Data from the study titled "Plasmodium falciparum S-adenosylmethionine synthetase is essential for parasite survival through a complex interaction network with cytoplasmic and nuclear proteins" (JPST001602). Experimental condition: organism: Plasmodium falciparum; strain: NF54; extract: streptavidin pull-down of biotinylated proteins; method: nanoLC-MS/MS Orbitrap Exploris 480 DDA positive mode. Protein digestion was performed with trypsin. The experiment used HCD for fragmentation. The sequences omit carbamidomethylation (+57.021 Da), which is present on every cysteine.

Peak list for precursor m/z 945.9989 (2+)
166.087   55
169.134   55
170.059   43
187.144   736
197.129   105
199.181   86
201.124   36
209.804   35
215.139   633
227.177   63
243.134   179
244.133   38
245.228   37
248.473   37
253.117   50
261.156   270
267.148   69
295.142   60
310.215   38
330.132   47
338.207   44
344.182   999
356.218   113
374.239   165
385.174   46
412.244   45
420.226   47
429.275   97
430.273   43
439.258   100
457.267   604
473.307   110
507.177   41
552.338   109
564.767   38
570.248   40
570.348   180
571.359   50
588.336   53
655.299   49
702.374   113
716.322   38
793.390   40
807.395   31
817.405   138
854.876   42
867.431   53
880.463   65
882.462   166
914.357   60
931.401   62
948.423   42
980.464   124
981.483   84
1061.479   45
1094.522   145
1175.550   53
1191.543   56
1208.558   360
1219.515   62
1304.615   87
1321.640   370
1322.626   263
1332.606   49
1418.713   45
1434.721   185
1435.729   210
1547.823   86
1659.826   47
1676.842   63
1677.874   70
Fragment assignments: 261.16 y2; 374.24 y3; 473.31 y4; 588.34 y5; 702.37 y6; 817.41 y7; 980.46 y8; 1094.52 y9; 1208.56 y10; 1321.64 y11; 1434.72 y12; 1547.82 y13; 1676.84 y14; 215.14 b2; 344.18 b3; 457.27 b4; 570.35 b5; 244.13 y2-NH3; 1191.54 y10-NH3; 1304.62 y11-NH3; 1659.83 y14-NH3; 197.13 b2-H2O; 439.26 b4-H2O; 552.34 b5-H2O; 187.14 a2; 199.18 int(II-CO); 227.18 int(II); 243.13 int(IE); 338.21 int(IEI-H2O); 356.22 int(IEI); 1435.73 y12 M+1
Leading candidate: TIEIIINNYDNDVINK (prob. 99%)
Mass error: +5.2 ppm; Cleavages seen: 13 of 15; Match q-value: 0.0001